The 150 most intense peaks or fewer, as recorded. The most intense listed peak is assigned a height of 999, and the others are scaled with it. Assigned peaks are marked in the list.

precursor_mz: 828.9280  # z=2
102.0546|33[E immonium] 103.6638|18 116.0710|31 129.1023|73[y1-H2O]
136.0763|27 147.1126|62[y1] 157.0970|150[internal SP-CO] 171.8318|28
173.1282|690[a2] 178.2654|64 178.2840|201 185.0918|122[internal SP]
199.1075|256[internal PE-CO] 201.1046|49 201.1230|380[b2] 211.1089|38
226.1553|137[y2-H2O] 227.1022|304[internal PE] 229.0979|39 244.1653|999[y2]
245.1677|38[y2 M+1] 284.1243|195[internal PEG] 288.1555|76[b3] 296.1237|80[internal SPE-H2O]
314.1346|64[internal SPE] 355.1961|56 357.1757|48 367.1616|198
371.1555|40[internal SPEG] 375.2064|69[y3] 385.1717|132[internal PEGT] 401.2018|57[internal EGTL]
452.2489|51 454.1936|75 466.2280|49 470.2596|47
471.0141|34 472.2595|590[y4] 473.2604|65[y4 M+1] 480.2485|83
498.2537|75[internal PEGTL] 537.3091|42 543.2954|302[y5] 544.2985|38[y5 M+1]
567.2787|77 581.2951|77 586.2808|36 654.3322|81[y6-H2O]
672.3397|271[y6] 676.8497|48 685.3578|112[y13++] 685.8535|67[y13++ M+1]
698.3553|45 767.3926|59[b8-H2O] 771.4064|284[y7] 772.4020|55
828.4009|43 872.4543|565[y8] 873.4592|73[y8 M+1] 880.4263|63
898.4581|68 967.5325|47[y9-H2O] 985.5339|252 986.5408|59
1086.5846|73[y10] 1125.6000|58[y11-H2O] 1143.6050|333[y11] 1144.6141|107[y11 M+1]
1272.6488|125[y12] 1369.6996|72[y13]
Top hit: SLSPEGTLTVEAPMPK
Estimated confidence: 99%
Elemental formula: C72H121N17O25S; Theoretical neutral mass: 1655.8440 Da; Error: -1.6 ppm; Backbone bonds with an ion: 13 of 15; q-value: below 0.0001; Protein's organism: Homo sapiens; Observed mass: 1655.841 Da; Residues the ladder does not order: S1-L2, T7-L8

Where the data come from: Organism of origin: Homo sapiens. Conditioned media from leader and follower cultures; label-free LC-MS/MS proteomics on Orbitrap Fusion Lumos, searched against human UniProtKB/Swiss-Prot. Recorded for this sample: material: conditioned medium; strain: leader subpopulation. Enzyme: trypsin. Spectra were acquired by HCD fragmentation; the instrument was Thermo Orbitrap Fusion Lumos Tribrid.